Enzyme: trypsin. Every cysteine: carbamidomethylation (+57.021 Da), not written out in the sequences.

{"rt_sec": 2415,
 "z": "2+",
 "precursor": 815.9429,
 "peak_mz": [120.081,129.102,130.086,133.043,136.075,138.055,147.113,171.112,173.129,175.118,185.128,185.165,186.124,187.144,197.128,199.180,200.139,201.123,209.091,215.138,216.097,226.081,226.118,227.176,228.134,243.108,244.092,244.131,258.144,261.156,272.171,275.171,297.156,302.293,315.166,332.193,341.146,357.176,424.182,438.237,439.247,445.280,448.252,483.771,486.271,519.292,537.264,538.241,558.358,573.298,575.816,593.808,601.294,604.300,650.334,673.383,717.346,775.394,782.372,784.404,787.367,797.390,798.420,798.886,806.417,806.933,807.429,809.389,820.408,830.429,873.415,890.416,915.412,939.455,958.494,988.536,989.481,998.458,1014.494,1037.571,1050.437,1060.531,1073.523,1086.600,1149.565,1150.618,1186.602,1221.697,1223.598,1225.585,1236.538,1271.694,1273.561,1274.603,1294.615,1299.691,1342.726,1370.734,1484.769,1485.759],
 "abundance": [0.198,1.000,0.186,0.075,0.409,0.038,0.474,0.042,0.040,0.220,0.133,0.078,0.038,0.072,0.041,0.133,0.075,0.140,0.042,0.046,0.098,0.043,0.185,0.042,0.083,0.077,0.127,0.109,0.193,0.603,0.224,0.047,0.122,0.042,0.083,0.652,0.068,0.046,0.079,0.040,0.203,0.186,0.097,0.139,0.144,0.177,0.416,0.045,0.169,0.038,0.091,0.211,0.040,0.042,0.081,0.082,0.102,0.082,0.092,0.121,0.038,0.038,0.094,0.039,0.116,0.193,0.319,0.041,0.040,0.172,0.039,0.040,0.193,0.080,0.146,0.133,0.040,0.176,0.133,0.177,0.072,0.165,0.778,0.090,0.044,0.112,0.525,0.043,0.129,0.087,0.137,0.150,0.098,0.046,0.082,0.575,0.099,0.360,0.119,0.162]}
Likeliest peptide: SRIESGSLQDLIANK [very strong, 98%]
Mods: none | Elemental formula: C68H119N21O25 | Explained intensity: 58% | Neutral mass: 1629.871 Da | Residues whose order the peaks leave open: S1-E4, G6-S7
Fragment assignments: {"129.102": "y1-H2O+", "130.086": "y1-NH3+", "147.113": "y1+", "173.129": "internal SL-CO", "185.128": "internal IA", "199.180": "internal LI-CO", "201.123": "internal SL", "216.097": "internal QD-CO", "227.176": "internal LI", "244.092": "internal QD", "244.131": "y2-NH3+", "258.144": "internal GSL", "261.156": "y2+", "315.166": "y3-NH3+", "332.193": "y3+", "357.176": "internal LQD", "445.280": "y4+", "486.271": "b4+", "537.264": "b10++", "558.358": "y5+", "573.298": "b5+", "593.808": "b11++", "673.383": "y6+", "717.346": "b7+", "806.933": "prec-H2O++", "807.429": "prec-NH3++", "830.429": "b8+", "958.494": "b9+", "1073.523": "b10+", "1186.602": "b11+", "1271.694": "a12+", "1299.691": "b12+", "1342.726": "a13+", "1370.734": "b13+", "1484.769": "b14+"}